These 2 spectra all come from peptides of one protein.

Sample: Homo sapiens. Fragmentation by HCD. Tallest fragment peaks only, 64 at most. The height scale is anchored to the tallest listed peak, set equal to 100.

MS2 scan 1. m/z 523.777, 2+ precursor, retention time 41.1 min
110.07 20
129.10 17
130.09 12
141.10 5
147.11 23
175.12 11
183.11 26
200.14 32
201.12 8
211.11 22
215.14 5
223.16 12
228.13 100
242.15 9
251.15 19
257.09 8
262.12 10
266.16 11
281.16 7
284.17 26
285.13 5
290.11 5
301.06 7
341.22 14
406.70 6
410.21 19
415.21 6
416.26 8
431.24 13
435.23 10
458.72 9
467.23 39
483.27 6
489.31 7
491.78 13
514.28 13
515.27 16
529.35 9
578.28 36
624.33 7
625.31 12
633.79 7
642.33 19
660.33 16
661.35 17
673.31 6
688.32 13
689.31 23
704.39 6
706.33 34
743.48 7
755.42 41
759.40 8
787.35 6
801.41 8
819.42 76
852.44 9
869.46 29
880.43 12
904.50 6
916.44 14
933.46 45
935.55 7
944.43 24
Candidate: INLQM[Oxidation]FHK, 0.99
Peaks accounted for:
228.13	b2
819.42	y6
933.46	y7
755.42	y6-CH4SO
467.23	y7++
578.28	y4
706.33	y5
200.14	a2
869.46	y7-CH4SO
284.17	y2
147.11	y1
689.31	y5-NH3
211.11	b2-NH3
110.07	immonium H
410.21	y6++
129.10	y1-H2O
341.22	b3
916.44	y7-NH3
514.28	y4-CH4SO
431.24	y3
491.78	p-CH4SO++
130.09	y1-NH3
266.16	y2-H2O
435.23	y7-CH4SO++
458.72	y7-NH3++
242.15	int. LQ
285.13	int. FH

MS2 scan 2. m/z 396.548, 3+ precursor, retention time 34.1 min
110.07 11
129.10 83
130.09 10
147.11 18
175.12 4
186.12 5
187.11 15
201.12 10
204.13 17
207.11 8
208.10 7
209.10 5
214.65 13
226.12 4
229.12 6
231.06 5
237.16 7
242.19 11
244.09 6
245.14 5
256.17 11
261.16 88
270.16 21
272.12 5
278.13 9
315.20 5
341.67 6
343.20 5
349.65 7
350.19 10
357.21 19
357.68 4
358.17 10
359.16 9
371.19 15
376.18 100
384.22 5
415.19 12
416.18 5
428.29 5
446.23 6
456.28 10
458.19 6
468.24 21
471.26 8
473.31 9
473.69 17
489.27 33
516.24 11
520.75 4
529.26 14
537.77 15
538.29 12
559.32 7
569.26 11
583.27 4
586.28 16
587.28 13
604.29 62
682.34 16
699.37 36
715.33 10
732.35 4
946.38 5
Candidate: LKDVQDLDGGK, 0.99
Peaks accounted for:
376.18	y4
261.16	y3
129.10	y1-H2O
604.29	y6
699.37	b6
489.27	y5
357.21	b3
147.11	y1
204.13	y2
682.34	b6-NH3
586.28	y6-H2O
537.77	y10++
187.11	y2-NH3
529.26	y10-NH3++
242.19	b2
456.28	b4
715.33	y7-NH3
358.17	y4-H2O
201.12	int. DL-CO
130.09	y1-NH3
350.19	b6++
359.16	y4-NH3
471.26	y5-H2O
229.12	int. DL
341.67	b6-NH3++
458.19	int. DVQD
244.09	int. QD
245.14	y5++
428.29	a4
343.20	int. KDV
186.12	y2-H2O
732.35	y7
357.68	y7-H2O++

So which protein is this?
RUN and FYVE domain-containing protein 1 (RUFY1, Q96T51).

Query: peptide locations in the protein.
LKDVQDLDGGK (286-296), INLQMFHK (462-469).

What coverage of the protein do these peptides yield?
3%, that is 19 of 708 residues.